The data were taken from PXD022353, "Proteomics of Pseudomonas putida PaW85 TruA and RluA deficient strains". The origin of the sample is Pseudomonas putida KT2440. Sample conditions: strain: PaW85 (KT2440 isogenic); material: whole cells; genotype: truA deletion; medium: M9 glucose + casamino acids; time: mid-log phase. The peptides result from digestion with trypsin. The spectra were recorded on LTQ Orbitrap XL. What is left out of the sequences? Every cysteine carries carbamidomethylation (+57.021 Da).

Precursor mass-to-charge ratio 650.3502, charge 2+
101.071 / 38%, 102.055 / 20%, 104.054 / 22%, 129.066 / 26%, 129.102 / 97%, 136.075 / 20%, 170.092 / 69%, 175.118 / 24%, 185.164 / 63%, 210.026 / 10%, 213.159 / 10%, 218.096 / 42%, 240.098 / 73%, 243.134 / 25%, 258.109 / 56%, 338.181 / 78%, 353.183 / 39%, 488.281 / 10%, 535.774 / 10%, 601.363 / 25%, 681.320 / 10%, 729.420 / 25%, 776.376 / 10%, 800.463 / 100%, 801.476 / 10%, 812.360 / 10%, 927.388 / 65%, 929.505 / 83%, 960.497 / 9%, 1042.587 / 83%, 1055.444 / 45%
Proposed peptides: {"EQLEAQLEIAR": "confident, 99%"}
Mods: none; Formula: C55H94N16O20; Error: +2.2 ppm; Explained intensity: 51%; Bonds covered: 7 of 10; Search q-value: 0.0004; From protein: Cointegrate resolution protein T Tn4652 (tnpT-II, Q88HW4); Protein positions: 99-109; Protein's organism: Pseudomonas putida; Order not fixed by the main ion series: E1-Q2, E8-A10
Peak assignments: immonium Q (101.071); a_1 (102.055); y_1 (175.118); b_2-H2O (240.098); internal LE (243.134); b_2 (258.109); b_3-H2O (353.183); y_4 (488.281); y_5 (601.363); b_6-H2O (681.320); y_6 (729.420); y_7 (800.463); y_8 (929.505); y_9 (1042.587)